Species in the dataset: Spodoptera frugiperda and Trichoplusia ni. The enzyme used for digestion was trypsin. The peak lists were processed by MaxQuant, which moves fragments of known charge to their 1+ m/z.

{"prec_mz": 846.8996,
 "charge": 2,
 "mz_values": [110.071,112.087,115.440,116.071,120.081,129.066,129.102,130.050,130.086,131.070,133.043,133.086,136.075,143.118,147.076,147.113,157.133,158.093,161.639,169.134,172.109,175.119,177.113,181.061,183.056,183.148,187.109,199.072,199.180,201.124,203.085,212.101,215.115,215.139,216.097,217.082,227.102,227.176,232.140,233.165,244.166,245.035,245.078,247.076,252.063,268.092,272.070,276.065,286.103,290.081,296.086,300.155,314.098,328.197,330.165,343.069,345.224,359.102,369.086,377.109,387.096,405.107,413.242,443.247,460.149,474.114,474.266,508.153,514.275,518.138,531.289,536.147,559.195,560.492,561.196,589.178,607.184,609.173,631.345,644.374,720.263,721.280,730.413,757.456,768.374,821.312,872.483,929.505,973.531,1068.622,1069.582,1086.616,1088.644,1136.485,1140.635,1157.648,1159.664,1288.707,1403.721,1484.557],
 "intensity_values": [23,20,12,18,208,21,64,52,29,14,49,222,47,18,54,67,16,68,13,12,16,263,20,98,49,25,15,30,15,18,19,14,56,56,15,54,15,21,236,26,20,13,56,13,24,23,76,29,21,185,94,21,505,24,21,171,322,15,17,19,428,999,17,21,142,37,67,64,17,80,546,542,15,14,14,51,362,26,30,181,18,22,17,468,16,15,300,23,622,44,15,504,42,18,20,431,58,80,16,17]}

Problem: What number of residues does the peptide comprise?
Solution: 15 residues.

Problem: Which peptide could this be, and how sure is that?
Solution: (fo)-TC(cam)DMALTDLLGELGR
Certainty: 90%

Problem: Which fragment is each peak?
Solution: 112.087 imm(R-NH3), 130.050 b1+, 133.043 imm(C(cam)), 158.093 y1-NH3+, 175.119 y1+, 199.072 int. TD-H2O, 199.180 int. LL-CO, 203.085 int. MA, 215.115 y2-NH3+, 215.139 int. LT, 217.082 int. TD, 227.176 int. LL, 232.140 y2+, 247.076 int. DM, 272.070 b2-H2O+, 276.065 int. C(cam)D, 290.081 b2+, 300.155 int. LGE, 328.197 y3-NH3+, 330.165 int. LTD, 345.224 y3+, 377.109 a3+, 387.096 b3-H2O+, 405.107 b3+, 413.242 int. LLGE, 443.247 int. LTDL, 474.266 y4+, 508.153 a4+, 518.138 b4-H2O+, 531.289 y5+, 536.147 b4+, 589.178 b5-H2O+, 607.184 b5+, 644.374 y6+, 720.263 b6+, 757.456 y7+, 821.312 b7+, 872.483 y8+, 973.531 y9+, 1069.582 y10-NH3+, 1086.616 y10+, 1140.635 y11-NH3+, 1157.648 y11+, 1403.721 y13+